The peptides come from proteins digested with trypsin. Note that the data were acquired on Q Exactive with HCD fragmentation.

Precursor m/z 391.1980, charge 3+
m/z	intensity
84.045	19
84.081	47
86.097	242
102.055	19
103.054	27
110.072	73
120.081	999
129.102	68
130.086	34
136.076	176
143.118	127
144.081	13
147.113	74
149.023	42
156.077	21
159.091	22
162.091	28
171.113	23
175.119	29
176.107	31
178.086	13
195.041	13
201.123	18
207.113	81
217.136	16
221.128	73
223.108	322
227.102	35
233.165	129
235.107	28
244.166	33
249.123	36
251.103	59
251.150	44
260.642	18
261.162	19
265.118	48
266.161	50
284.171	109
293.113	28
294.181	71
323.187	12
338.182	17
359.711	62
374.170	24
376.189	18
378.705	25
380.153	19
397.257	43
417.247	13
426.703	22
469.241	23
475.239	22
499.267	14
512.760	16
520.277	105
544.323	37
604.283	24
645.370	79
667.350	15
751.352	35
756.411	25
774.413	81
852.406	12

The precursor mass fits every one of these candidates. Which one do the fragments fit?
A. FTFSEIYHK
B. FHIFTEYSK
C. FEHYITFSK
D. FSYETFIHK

D; FSYETFIHK. Count the b and y ions that match: 4 for A, 2 for B, 2 for C and 10 for D.

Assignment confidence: 99%
Labelled peaks: {"imm F": 120.081, "int(SY-CO)": 223.108, "imm L/I": 86.097, "imm Y": 136.076, "y2": 284.171, "y6": 774.413, "a2": 207.113, "y5": 645.370, "y1": 147.113, "int(TF-CO)": 221.128, "imm H": 110.072, "y1-H2O": 129.102, "int(SY)": 251.103, "y2-H2O": 266.161, "int(YE-CO)": 265.118, "imm K-NH3": 84.081, "int(IH)": 251.150, "y3": 397.257, "y4": 544.323, "int(TF)": 249.123, "y1-NH3": 130.086, "int(YE)": 293.113, "b2": 235.107, "y6-H2O++": 378.705, "y6-H2O": 756.411, "y7++": 469.241, "imm E": 102.055, "imm E-H2O": 84.045, "y8++": 512.760, "int(TFIH)": 499.267, "y5++": 323.187}